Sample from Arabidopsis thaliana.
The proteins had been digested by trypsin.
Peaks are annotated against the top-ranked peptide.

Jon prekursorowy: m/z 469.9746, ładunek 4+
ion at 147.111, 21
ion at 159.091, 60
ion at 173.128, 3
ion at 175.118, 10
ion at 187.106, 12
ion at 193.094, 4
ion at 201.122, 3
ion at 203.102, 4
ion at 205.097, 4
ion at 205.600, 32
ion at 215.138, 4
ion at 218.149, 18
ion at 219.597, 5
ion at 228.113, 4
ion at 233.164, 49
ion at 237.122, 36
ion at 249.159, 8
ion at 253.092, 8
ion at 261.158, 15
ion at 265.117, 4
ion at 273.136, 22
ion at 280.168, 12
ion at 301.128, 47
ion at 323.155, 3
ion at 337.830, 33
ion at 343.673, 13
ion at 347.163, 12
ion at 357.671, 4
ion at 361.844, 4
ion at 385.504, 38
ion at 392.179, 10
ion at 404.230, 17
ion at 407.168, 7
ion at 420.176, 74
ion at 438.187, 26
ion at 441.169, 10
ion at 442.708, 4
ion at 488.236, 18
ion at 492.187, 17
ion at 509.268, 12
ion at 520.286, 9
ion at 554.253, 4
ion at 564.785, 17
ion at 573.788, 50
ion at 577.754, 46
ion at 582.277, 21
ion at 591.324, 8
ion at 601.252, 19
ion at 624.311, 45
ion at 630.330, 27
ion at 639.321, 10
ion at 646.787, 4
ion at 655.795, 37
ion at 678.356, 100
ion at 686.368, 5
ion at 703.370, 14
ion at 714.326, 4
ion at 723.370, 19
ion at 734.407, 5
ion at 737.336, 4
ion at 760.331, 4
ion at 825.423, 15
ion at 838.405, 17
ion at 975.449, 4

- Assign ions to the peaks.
  y(1) +K (147.111), y(2) +A (218.149), y(3) +W (404.230), y(5) +GY (624.311), y(6) +V (723.370), y(7) +D (838.405), y(8)²⁺ +H (488.236), y(10)²⁺ +ST (582.277), b(2) +HY (301.128), b(3) +H (438.187), b(3)²⁺ (219.597), b(4) +Y (601.252), b(5) +I (714.326), b(5)²⁺ (357.671), b(8)³⁺ +STH (347.163), b(9)²⁺ +D (577.754), b(9)³⁺ (385.504), b(11)²⁺ +VG (655.795), b(12)²⁺ +Y (737.336), y(2)-NH3 (201.122), b(3)-H2O (420.176), b(6)-H2O²⁺ (392.179), b(7)-H2O²⁺ (442.708), b(11)-H2O²⁺ (646.787), a(2) (273.136), int HD (253.092), int GYW (407.168), int STHD (441.169), immonium W (159.091)

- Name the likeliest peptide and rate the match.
  HYHYISTHDVGYWAK
How sure: very strong